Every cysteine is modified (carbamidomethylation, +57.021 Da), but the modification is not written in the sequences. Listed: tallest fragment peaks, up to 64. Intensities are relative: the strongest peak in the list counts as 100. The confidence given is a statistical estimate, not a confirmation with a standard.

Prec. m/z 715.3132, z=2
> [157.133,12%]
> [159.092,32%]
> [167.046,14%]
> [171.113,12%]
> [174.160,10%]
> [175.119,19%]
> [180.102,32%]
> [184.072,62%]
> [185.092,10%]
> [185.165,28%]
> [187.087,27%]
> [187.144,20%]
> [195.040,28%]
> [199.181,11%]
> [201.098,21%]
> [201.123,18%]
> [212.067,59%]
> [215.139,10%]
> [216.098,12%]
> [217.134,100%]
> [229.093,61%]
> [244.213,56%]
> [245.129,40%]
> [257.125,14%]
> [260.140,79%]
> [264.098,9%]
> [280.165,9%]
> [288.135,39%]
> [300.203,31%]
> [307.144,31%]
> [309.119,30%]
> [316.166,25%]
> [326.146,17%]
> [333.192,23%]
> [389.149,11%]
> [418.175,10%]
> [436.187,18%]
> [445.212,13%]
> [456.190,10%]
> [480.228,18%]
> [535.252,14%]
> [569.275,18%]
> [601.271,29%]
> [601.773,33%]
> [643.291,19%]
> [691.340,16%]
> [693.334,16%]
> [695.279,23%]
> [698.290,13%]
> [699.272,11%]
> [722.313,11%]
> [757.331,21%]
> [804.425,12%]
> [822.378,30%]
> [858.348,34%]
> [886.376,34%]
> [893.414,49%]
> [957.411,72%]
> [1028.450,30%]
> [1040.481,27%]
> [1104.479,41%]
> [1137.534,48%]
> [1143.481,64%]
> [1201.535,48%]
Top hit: NNPFAENYM(+15.99)WK
Estimated confidence: 0.99
Could also be: nothing close
Modifications: oxidation on M9 | Monoisotopic mass: 1428.6132 Da | Explained intensity: 44% | Protein match: Histidine acid phosphatase family protein (EHI_039860, C4MA90) | Protein positions: 90-100 | Organism: Entamoeba histolytica | Order taken from the database: W10-K11
Matched peaks: 159.092 is Imm-W; 201.098 is a2; 212.067 is b2-NH3; 229.093 is b2; 309.119 is b3-NH3; 316.166 is y2-NH3; 326.146 is b3; 333.192 is y2; 456.190 is b4-NH3; 480.228 is y3; 569.275 is y9-CH4SO 2+; 601.271 is y9 2+; 601.773 is y9 2+ isotope; 643.291 is y4; 693.334 is y5-CH4SO; 722.313 is PFAENY internal; 757.331 is y5; 822.378 is y6-CH4SO; 886.376 is y6; 893.414 is y7-CH4SO; 957.411 is y7; 1040.481 is y8-CH4SO; 1104.479 is y8; 1137.534 is y9-CH4SO; 1201.535 is y9

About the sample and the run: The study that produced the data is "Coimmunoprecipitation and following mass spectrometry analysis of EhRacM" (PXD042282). The specimen is from Entamoeba histolytica HM-1:IMSS. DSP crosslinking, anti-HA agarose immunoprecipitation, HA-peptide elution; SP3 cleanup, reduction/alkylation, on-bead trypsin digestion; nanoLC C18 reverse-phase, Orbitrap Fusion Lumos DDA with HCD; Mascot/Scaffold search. Sample details: strain: HM-1:IMSS; material: trophozoites; genotype: HA-EhRacM overexpression; treatment: DSP crosslinking; medium: BIS medium; extract: anti-HA co-immunoprecipitation eluate. The protease used was trypsin. Tandem mass spectra were obtained on Orbitrap Fusion Lumos.